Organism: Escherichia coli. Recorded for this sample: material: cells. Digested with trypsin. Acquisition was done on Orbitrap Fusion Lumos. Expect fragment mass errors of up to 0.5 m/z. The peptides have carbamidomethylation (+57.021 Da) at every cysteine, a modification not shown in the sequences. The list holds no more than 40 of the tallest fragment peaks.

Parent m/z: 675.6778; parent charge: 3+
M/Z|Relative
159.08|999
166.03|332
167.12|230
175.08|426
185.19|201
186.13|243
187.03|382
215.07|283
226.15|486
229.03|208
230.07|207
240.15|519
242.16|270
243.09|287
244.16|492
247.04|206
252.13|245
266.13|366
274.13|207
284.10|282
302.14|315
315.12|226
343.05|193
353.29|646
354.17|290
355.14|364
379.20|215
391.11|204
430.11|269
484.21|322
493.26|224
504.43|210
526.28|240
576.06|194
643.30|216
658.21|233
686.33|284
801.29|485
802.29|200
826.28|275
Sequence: HKIFNADWVIDGEQQPK
Estimated confidence: almost certain, 99%
Lower-ranked matches: -
Molecular formula: C92H137N25O27 | Calculated monoisotopic mass: 2024.0116 Da | Error: -0.0 ppm
Annotation: 159.08 -> W immonium, 226.15 -> y2-H2O, 244.16 -> y2, 266.13 -> b2, 315.12 -> y5 2+, 355.14 -> y3-NH3, 379.20 -> b3, 526.28 -> b4, 658.21 -> y11 2+, 686.33 -> y6, 801.29 -> y7, 802.29 -> y7 isotope, 826.28 -> b7